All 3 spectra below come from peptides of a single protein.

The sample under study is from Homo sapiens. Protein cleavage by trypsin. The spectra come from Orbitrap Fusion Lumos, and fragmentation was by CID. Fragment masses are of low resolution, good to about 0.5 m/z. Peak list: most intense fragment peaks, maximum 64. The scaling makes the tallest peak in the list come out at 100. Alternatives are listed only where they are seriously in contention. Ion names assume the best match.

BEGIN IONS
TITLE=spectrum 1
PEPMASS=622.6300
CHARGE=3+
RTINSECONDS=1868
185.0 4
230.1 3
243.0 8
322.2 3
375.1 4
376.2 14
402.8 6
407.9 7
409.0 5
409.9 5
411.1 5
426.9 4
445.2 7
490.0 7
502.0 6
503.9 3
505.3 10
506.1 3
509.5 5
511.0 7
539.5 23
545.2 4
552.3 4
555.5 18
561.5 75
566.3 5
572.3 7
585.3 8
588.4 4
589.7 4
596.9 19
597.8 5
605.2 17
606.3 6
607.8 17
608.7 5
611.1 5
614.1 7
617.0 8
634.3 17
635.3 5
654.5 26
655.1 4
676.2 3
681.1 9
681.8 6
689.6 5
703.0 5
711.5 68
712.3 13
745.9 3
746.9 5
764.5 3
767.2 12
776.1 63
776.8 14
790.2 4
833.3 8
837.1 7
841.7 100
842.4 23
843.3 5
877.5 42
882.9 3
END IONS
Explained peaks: y1 (376.2), y2 (505.3), y3 (634.3), y7^2+ (539.5), y8^2+ (596.9), y9^2+ (654.5), y10^2+ (711.5), y11^2+ (776.1), y12^2+ (841.7), y12^3+ (561.5), y13^3+ (585.3), b2 (185.0), b4 (445.2), b10^2+ (552.3), b12^2+ (681.1), b13^2+ (745.9), b11-18^2+ (607.8), y2 isotope (506.1), y3 isotope (635.3)
Likeliest peptide: IAMENDDGRTEEEK[TMT6plex]
Match confidence: firm

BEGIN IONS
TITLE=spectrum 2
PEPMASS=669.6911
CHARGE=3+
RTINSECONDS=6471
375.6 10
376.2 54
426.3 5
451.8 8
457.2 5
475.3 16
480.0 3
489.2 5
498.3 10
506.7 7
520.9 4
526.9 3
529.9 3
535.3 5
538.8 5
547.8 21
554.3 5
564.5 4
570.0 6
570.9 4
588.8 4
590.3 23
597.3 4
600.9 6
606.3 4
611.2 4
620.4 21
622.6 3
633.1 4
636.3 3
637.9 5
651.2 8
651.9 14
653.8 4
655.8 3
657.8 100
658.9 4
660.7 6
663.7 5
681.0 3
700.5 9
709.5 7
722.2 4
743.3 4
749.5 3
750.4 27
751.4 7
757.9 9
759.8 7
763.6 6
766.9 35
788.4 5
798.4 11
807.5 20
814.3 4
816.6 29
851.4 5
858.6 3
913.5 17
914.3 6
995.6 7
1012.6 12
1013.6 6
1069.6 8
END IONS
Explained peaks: y1 (376.2), y2 (475.3), y3 (590.3), y4 (750.4), y4^2+ (375.6), y5 (851.4), y8^2+ (547.8), y9^2+ (597.3), b6 (743.3), b8 (913.5), b9 (1012.6), b10 (1069.6), b10^2+ (535.3), b14^2+ (766.9), b15^2+ (816.6), b12-18^2+ (620.4), b13-18^2+ (700.5), b14-18^2+ (757.9), b15-18^2+ (807.5), y4 isotope (751.4), b8 isotope (914.3), b9 isotope (1013.6)
Likeliest peptide: MLHFLTAVVGSTC[Carbamidomethyl]DVK[TMT6plex]
Match confidence: firm

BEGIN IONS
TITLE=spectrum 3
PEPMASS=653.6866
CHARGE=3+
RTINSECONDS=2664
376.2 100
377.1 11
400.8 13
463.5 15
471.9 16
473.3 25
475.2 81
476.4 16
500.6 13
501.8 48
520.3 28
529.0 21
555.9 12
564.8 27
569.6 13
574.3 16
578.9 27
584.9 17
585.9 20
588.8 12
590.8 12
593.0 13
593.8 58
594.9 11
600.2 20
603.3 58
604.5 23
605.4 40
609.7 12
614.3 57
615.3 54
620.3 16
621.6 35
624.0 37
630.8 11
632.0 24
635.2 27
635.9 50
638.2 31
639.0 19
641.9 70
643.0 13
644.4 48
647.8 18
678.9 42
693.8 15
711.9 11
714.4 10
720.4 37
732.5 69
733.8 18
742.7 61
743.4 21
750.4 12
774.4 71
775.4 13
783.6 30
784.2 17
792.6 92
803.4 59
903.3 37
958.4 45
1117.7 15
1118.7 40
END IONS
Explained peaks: y1 (376.2), y2 (475.2), y3 (603.3), y4 (732.5), y5 (803.4), y8^2+ (529.0), y9^2+ (593.8), b5 (774.4), b6 (903.3), b9^2+ (578.9), b10^2+ (614.3), b11^2+ (678.9), b12^2+ (742.7), b13^2+ (792.6), y4-18 (714.4), b12-18^2+ (733.8), precursor-18^3+ (647.8), y1 isotope (377.1), y2 isotope (476.4), y3 isotope (604.5), b5 isotope (775.4)
Likeliest peptide: GEDK[TMT6plex]DEGPVAEQVK[TMT6plex]
Match confidence: firm

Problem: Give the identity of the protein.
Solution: Ataxin-2-like protein (ATXN2L, Q8WWM7).

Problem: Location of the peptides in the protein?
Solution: MLHFLTAVVGSTCDVK (123-138), IAMENDDGRTEEEK (313-326), GEDKDEGPVAEQVK (642-655).

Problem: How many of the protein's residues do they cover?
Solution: 4% coverage, from 44 of 1075 residues.